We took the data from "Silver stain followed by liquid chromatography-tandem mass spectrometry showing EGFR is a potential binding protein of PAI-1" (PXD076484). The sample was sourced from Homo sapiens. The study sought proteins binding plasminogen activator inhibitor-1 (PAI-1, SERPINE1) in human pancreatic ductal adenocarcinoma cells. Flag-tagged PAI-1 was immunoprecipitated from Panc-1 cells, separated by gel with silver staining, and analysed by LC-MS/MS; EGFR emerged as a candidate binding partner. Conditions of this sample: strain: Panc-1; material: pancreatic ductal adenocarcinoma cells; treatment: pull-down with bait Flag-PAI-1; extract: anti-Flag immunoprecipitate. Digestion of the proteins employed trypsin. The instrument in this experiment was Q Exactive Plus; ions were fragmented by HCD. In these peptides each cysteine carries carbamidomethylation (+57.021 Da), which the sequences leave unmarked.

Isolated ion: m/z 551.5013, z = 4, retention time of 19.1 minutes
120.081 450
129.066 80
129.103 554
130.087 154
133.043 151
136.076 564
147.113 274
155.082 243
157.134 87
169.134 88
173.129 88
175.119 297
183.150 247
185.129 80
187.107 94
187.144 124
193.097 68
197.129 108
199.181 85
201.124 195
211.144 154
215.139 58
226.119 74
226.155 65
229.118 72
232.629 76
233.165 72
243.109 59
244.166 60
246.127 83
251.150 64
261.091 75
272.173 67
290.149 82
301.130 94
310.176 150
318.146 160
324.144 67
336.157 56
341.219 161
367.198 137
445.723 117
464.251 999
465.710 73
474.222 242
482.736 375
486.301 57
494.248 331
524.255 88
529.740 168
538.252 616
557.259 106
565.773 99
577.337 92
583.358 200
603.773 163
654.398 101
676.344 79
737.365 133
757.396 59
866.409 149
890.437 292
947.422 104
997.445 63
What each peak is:
y4 464.251
b9++ 538.252
imm. Y 136.076
y1-H2O 129.103
y1 147.113
b8++ 474.222
b9-NH3++ 529.740
b10++ 603.773
internal-PGY 318.146
y1-NH3 130.087
imm. C(cam) 133.043
y2 310.176
y7 866.409
y3 367.198
y6 737.365
y5 577.337
y4++ 232.629
b8-NH3++ 465.710
b2 226.155
y8 997.445
Best match: KPSYHGYNQMMECLPGYK [0.99]
PTMs: only the fixed ones | Theoretical neutral mass: 2201.9697 Da | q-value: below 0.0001 | Protein match: Latent-transforming growth factor beta-binding protein 1 (LTBP1, Q14766) | Protein's organism: Homo sapiens | Measured neutral mass: 2201.976 Da